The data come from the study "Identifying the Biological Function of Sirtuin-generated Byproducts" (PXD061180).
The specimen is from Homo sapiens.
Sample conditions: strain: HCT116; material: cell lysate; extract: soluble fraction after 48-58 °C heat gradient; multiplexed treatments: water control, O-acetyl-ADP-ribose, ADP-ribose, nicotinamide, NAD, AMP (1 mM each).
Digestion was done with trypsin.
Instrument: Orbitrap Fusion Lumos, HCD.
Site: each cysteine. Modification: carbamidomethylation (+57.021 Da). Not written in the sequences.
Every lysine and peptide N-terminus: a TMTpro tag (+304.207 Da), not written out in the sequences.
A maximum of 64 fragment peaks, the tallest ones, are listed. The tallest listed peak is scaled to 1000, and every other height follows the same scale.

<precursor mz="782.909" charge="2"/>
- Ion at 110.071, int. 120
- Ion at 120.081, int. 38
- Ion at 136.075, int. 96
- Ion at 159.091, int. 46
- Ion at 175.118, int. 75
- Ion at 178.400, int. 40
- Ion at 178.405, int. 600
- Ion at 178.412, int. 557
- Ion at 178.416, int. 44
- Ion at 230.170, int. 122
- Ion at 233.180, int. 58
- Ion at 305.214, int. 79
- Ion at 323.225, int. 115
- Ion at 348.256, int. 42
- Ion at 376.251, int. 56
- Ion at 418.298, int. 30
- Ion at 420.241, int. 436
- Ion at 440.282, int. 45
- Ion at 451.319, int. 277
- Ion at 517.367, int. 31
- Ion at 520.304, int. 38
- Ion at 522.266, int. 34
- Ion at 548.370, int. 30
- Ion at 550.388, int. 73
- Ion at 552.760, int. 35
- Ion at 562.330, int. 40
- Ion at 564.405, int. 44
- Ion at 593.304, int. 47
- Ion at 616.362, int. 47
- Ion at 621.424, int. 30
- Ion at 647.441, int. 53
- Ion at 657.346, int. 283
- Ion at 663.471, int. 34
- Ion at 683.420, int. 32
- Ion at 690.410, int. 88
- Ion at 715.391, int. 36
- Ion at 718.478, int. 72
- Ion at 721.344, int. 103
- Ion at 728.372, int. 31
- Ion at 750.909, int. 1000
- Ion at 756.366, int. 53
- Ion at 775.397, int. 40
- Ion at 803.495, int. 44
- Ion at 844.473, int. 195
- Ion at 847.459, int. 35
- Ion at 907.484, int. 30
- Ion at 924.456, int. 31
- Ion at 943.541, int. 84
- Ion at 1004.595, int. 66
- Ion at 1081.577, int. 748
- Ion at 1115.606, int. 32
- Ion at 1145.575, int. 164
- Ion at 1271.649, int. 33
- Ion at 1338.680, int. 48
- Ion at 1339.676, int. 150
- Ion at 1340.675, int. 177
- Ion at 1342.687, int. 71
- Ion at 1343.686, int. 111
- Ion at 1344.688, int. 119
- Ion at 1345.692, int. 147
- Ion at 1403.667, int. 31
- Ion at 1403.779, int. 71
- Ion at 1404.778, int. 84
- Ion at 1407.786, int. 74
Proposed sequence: DPVLDVWNM[Oxidation]R [0.90]
Modified residues: oxidation on M9
Theoretical neutral mass: 1563.8040 Da
Matched intensity: 42%
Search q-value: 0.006
Source protein: NADH dehydrogenase [ubiquinone] 1 beta subcomplex subunit 11, mitochondrial (NDUFB11, Q9NX14)
Location: 79-88
Observed mass: 1563.803 Da
Assignments:
- precursor-CH4SO++, 750.909
- y9-CH4SO+, 1081.577
- b1+, 420.241
- y5-CH4SO+, 657.346
- b5+, 844.473
- y9+, 1145.575
- y5+, 721.344
- b6+, 943.541
- intact tag, 305.214
- y1+, 175.118
- b3+, 616.362
- imm W, 159.091